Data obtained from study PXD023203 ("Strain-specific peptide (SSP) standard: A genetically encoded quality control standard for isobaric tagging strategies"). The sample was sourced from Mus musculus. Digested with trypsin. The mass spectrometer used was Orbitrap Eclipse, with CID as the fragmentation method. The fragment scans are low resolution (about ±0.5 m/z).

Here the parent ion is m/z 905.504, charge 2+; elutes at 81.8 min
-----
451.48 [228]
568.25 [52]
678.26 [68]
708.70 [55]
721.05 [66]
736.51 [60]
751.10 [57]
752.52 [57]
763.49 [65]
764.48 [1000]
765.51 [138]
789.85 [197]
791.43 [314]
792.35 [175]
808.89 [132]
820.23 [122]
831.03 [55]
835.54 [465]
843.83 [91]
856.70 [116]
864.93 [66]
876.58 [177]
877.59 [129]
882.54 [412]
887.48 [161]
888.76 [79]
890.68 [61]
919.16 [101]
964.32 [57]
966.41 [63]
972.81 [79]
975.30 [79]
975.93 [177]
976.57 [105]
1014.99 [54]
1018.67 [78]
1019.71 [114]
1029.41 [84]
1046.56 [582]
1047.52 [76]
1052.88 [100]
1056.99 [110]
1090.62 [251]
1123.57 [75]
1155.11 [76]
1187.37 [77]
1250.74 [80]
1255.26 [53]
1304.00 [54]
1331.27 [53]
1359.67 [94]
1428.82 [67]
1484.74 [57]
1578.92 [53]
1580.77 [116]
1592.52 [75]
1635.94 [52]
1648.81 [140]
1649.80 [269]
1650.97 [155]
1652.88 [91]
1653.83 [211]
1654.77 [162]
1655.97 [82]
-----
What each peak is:
* 451.48 = y1
* 763.49 = a4
* 764.48 = y4
* 765.51 = y4 13C
* 791.43 = b4
* 792.35 = b4 13C
* 835.54 = y5
* 887.48 = b5-NH3
* 1018.67 = a7
* 1019.71 = y7
* 1046.56 = b7
* 1047.52 = b7 13C
* 1090.62 = y8
* 1359.67 = b10
Proposed sequence: [+304.2071]-S[+27.9949]WNALAAPSEK[+304.2071]
Estimated probability: 85%
Mods: a TMTpro tag on the N-terminus, formylation on S1 and a TMTpro tag on K11
Elemental formula: C69[13C]14H130N16[15N]4O24
Theoretical neutral mass: 1808.9918 Da
Explained intensity: 43%
Bonds covered: 5 of 10
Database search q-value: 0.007
Protein match: Cytoplasmic aconitate hydratase (Aco1, P28271)
Location: 622-632
Protein's organism: Mus musculus
Measured neutral mass: 1808.993 Da